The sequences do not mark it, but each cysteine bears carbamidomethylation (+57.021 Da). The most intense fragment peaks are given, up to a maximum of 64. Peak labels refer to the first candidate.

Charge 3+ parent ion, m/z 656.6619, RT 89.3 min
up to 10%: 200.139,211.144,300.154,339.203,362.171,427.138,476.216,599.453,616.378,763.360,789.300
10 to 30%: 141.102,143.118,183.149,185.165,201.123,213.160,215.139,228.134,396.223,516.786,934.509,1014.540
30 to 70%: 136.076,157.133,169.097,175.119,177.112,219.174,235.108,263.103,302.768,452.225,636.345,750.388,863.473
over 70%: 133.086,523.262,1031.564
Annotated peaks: 175.119 = y1+; 452.225 = y3+; 523.262 = y4+; 636.345 = y5+; 750.388 = y6+; 863.473 = y7+; 934.509 = y8+; 1031.564 = y9+; 263.103 = b2+; 362.171 = b3+; 476.216 = b4+; 1014.540 = y9-NH3+; 235.108 = a2+; 141.102 = int PA-CO; 169.097 = int PA; 183.149 = int LP-CO; 200.139 = int LN-CO; 211.144 = int LP; 215.139 = int TL; 228.134 = int LN; 396.223 = int PALN
Assignment: DFVNCSTLPALNLASW(+3.99)R
How sure: 0.90
Lower-ranked matches: none close
Theoretical neutral mass: 1966.9571 Da | Bond coverage: 11 of 16 | Precursor neutral mass: 1966.964 Da | Order not shown by the fragments: D1-F2, C5-L8, S15-W16

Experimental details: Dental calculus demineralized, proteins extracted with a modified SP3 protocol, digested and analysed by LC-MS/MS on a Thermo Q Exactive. Sample details: organism: Homo sapiens (ancient); material: dental calculus; extract: demineralized, SP3 protein extraction. Protease: trypsin. These spectra were measured on Q Exactive.